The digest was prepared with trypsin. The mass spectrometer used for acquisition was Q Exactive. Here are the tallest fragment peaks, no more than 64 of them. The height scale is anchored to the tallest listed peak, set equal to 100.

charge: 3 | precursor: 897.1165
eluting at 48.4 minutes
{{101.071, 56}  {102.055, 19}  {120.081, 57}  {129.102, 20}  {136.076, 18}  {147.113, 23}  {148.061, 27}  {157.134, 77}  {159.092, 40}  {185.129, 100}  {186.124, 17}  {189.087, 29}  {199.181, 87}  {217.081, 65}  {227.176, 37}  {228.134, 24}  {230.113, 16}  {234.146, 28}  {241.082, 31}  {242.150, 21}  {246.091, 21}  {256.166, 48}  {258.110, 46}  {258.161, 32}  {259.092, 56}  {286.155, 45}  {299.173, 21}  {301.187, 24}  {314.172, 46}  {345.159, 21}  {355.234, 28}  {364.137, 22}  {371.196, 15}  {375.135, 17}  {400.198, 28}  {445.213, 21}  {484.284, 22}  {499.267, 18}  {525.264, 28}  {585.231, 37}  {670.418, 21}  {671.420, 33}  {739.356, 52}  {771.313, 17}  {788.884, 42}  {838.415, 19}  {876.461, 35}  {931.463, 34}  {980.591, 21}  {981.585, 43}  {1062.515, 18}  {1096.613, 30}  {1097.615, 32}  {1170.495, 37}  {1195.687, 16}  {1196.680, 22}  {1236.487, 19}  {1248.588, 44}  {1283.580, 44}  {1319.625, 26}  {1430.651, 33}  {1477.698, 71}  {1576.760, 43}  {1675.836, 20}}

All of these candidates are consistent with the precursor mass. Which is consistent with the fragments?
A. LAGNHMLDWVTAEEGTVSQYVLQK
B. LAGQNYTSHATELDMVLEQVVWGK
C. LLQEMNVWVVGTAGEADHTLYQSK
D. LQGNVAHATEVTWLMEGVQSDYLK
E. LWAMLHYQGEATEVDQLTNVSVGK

Final answer: C, LLQEMNVWVVGTAGEADHTLYQSK. b and y ions that find a matching peak: 3 for A, 3 for B, 17 for C, 3 for D and 1 for E.

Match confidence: 99%
Peaks accounted for: a2 (199.181), y14 (1477.698), immonium Q (101.071), y14²⁺ (739.356), VVG internal (256.166), AGE internal (258.110), y11 (1248.588), y15 (1576.760), y15²⁺ (788.884), immonium W (159.092), b2 (227.176), y7 (876.461), y17²⁺ (931.463), y2 (234.146), y4 (525.264), NVW internal (400.198), b3 (355.234), y12 (1319.625), y1 (147.113), b4 (484.284), MNV internal (345.159), y16 (1675.836), y1-H2O (129.102), y16²⁺ (838.415), immonium E (102.055), y9 (1062.515), NVWV internal (499.267), immonium Y (136.076), EMN internal (375.135), GTA internal (230.113), LQE internal (371.196)
Likely also present: ALEMIDMHGGDLFSEE [z=2] - y1 (148.061), b2 (185.129), b3 (314.172), y3 (364.137), b4 (445.213), b11 (1170.495), y11 (1236.487), b12 (1283.580), b13 (1430.651)